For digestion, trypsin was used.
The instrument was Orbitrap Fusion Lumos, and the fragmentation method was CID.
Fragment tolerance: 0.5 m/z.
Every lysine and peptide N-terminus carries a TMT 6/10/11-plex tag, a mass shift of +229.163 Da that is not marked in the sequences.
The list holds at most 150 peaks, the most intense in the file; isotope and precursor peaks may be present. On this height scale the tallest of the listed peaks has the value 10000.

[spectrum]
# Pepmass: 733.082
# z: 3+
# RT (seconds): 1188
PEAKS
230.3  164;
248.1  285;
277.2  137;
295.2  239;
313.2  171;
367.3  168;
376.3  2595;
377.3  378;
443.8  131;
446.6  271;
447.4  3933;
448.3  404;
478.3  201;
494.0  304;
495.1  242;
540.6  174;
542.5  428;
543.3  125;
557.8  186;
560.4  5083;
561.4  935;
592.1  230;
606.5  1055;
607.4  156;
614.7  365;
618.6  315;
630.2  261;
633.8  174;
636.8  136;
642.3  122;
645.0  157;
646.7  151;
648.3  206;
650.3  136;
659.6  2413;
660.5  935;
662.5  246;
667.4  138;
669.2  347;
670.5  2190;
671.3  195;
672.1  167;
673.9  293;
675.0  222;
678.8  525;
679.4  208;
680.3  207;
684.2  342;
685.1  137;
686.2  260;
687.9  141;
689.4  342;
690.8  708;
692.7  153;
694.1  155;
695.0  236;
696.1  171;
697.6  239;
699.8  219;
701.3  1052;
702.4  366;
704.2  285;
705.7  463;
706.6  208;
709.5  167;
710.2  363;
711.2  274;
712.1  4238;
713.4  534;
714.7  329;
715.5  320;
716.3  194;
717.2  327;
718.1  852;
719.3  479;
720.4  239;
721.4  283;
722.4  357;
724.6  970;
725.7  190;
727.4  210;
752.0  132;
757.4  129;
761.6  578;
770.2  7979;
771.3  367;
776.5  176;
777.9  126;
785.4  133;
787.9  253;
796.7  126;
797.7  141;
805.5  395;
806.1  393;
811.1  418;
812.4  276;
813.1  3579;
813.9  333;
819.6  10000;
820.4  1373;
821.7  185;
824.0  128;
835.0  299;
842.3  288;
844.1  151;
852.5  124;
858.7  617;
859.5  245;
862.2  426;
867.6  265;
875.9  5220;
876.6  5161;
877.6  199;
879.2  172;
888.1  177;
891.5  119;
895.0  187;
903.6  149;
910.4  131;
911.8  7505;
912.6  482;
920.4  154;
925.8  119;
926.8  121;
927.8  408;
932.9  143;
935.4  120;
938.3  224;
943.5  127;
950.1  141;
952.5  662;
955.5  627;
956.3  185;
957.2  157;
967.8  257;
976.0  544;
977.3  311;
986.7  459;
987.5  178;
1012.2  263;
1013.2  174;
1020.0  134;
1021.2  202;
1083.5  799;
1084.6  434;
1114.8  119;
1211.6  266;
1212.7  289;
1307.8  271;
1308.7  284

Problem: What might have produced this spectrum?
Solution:
1) HM(+15.99)QAELQQQQAVLAK [98%]

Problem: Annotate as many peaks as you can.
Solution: 376.3 is y(1), 447.4 is y(2), 560.4 is y(3), 659.6 is y(4), 858.7 is y(6), 986.7 is y(7), 494.0 is y(7)^2, 713.4 is b(4), 955.5 is b(6), 1211.6 is b(8), 606.5 is b(8)^2, 670.5 is b(9)^2, 770.2 is b(11)^2, 819.6 is b(12)^2, 875.9 is b(13)^2, 911.8 is b(14)^2, 377.3 is y(1) 13C, 448.3 is y(2) 13C, 561.4 is y(3) 13C, 660.5 is y(4) 13C, 859.5 is y(6) 13C, 956.3 is b(6) 13C, 987.5 is y(7) 13C

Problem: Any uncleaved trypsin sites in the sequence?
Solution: No.

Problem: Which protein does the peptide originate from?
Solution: Sperm-associated antigen 5 (SPAG5, Q96R06), residues 780 to 794.

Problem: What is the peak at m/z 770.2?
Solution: m/z 770.2 is b(11)^2: the first 11 residues (HMQAELQQQQA), charge 2+.

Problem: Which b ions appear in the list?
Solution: b4, b6, b8, b9, b11, b12, b13 and b14.